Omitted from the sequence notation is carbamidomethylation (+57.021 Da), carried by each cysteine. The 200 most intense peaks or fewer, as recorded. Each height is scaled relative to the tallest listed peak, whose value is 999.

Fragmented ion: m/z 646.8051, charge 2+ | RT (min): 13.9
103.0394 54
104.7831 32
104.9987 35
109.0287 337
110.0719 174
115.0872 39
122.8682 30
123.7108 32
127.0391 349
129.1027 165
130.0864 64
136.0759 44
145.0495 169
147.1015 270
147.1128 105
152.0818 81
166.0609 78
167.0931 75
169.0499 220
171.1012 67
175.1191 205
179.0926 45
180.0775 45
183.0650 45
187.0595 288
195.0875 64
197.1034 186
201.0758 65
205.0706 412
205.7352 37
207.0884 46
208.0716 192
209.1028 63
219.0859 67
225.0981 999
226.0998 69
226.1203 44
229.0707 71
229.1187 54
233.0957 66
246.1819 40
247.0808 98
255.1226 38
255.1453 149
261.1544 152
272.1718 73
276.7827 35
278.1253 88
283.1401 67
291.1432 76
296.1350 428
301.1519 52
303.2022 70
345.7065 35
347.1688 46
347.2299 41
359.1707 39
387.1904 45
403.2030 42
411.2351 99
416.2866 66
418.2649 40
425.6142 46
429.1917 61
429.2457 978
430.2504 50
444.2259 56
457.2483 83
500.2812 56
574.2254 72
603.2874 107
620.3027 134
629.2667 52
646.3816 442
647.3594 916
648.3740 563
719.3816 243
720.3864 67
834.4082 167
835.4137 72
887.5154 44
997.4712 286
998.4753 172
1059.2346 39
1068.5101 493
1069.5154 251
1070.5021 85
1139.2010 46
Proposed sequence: SHAYDVYGQPR 99%
Modified residues: none | Chemical formula: C57H81N17O18 | Calculated mass: 1291.5945 Da | Precursor mass error: +0.8 ppm | Backbone bonds with an ion: 8 of 10 | From protein: PF6 protein (CHLRE_10g434400v5, Q9ATK5) | Location: 2036-2046 | Organism: Chlamydomonas reinhardtii | Precursor neutral mass: 1291.596 Da
What each peak is: 175.1191 y1, 272.1718 y2, 457.2483 y4, 719.3816 y6, 834.4082 y7, 997.4712 y8, 1068.5101 y9, 603.2874 y10 2+, 225.0981 b2, 296.1350 b3, 574.2254 b5, 255.1453 y2-NH3, 207.0884 b2-H2O, 278.1253 b3-H2O, 197.1034 a2, 283.1401 int GQP, 110.0719 imm. H, 136.0759 imm. Y, 226.0998 b2 13C, 720.3864 y6 13C, 835.4137 y7 13C, 998.4753 y8 13C, 1069.5154 y9 13C

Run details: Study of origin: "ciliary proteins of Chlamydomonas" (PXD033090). Sample from Chlamydomonas reinhardtii. The study asks how different transition zone proteins control the protein composition of cilia in Chlamydomonas reinhardtii. Cilia were isolated from wild type and three transition zone mutants (tctn1, cep290, nphp4) and profiled by label-free proteomics. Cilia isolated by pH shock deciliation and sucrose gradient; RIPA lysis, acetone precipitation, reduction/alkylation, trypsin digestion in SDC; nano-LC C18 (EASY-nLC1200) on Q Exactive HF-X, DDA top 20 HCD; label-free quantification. The sample: strain: 21gr (CC-1690, mt+); genotype: wild type; material: cilia. enzyme=trypsin. Fragmentation by HCD.